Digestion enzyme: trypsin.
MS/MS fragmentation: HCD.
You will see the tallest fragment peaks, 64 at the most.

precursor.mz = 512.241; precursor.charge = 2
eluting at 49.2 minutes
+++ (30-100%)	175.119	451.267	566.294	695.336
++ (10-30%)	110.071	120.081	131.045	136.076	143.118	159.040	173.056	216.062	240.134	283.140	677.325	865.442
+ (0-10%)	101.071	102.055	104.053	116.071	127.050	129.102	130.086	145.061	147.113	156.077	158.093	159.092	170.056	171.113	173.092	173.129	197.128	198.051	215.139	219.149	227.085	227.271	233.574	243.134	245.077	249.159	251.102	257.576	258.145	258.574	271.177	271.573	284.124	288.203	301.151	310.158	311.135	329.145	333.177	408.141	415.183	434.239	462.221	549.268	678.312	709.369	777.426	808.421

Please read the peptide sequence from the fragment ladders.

The precursor ion (m/z 512.241, charge 2+) has a neutral mass of 1022.467 Da.

The y series goes from the C-terminus, and its starting value is water plus a proton (19.018):
y1 175.119: +156.101 = R
y2 288.203: +113.084 = L/I
y3 451.267: +163.064 = Y
y4 566.294: +115.027 = D
y5 695.336: +129.042 = E
y6 808.421: +113.085 = L/I
y7 865.442: +57.021 = G
Beyond the last y ion, up to the whole peptide (MH+): 158.03 = D with the terminal +43.01

Here is the b series, read from the N-terminus and starting from a proton (1.007):
b1 159.040: +158.033 = D with the terminal +43.01
b2 216.062: +57.022 = G
b3 329.145: +113.083 = L/I

Peptide match (carb)-DGLEDYIR; calc. mass 1022.467 Da. Telling L from I takes more than these masses.

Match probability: 0.90
Assigned peaks: 175.119: y1, 288.203: y2, 451.267: y3, 566.294: y4, 695.336: y5, 808.421: y6, 865.442: y7, 159.040: b1, 216.062: b2, 329.145: b3, 158.093: y1-NH3, 271.177: y2-NH3, 434.239: y3-NH3, 549.268: y4-NH3, 677.325: y5-H2O, 678.312: y5-NH3, 198.051: b2-H2O, 311.135: b3-H2O, 131.045: a1, 301.151: a3, 143.118: GL-CO internal, 171.113: GL internal, 215.139: LE-CO internal, 243.134: LE internal, 245.077: ED internal, 408.141: EDY internal, 415.183: GLED internal, 102.055: immonium E, 136.076: immonium Y